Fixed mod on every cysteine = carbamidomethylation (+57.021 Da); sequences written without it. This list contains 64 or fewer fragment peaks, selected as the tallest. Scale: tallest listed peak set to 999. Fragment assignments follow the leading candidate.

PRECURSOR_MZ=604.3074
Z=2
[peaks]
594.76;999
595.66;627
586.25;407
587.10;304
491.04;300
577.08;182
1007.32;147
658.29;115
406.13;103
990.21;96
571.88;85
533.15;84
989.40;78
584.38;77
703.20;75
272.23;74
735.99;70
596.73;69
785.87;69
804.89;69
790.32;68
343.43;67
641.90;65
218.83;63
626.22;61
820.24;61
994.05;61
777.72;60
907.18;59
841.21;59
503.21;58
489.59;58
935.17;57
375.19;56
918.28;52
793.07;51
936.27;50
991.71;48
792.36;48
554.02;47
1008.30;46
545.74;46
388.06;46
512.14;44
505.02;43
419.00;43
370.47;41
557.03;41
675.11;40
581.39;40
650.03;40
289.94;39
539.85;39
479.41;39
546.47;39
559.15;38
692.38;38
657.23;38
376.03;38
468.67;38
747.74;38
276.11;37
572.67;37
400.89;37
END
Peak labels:
mz,ion
375.19,y_3
533.15,y_5
703.20,y_7
918.28,y_9
989.40,y_10
289.94,b_3
505.02,b_5
675.11,b_7
586.25,b_6-H2O
657.23,b_7-H2O
658.29,b_7-NH3
Likeliest peptide: AFANTVASANNK (confidence 95%)
Formula: C51H82N16O18 | Calculated monoisotopic mass: 1206.5993 Da | Precursor error: +0.8 ppm | Matched intensity: 17% | Backbone bonds with an ion: 5 of 11 | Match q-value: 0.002 | Source protein: Uncharacterized protein (KP509_21G072300, A0A8T2SBT5) | Protein's organism: Ceratopteris richardii | Neutral mass: 1206.600 Da | Order taken from the database: A1-F2, N4-T5, V6-A7, S8-A9, N10-K12

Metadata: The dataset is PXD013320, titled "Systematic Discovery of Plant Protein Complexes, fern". The sample is from Ceratopteris richardii. The sample: run type: fraction series; material: frond extract; extract: native extract, size exclusion chromatography. Peptides were generated by digestion with trypsin. The peptides were measured on Orbitrap Fusion. Fragment tolerance: 0.5 m/z.